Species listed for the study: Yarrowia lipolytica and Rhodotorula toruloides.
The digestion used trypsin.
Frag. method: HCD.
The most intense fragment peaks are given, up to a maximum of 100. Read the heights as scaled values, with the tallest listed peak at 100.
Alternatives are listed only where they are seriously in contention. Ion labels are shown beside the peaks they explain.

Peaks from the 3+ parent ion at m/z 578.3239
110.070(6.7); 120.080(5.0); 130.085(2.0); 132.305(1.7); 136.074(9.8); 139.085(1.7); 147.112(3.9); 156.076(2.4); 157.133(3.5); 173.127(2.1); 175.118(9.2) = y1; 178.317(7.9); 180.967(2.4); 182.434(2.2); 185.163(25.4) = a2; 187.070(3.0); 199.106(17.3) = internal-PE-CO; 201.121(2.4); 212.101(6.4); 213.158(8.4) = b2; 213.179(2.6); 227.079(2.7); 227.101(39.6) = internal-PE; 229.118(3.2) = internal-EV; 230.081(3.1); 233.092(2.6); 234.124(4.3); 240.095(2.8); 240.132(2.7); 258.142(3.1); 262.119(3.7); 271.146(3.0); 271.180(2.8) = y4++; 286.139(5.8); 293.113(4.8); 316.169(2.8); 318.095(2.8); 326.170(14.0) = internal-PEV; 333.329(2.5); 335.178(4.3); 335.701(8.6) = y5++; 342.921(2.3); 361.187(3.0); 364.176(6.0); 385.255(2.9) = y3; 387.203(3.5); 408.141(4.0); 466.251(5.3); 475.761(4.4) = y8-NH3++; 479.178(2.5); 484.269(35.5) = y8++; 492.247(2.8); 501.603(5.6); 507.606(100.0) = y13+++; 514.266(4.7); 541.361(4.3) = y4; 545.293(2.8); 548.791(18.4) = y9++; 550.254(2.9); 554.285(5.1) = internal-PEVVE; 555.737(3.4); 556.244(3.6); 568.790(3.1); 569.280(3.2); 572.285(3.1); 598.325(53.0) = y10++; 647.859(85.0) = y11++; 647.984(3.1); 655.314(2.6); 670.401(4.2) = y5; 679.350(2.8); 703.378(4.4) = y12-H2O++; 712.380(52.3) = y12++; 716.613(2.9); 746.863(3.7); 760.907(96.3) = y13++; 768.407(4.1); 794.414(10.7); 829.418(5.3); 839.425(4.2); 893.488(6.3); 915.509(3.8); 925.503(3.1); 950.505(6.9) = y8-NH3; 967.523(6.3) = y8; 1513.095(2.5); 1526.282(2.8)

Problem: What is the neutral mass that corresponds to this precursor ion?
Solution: The value is 1731.950 Da, the product of (m/z − 1.00728) and 3.

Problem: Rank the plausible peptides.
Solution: VLPEVVEPAEERPIR
Est. probability: 99%
Alternatives: n/a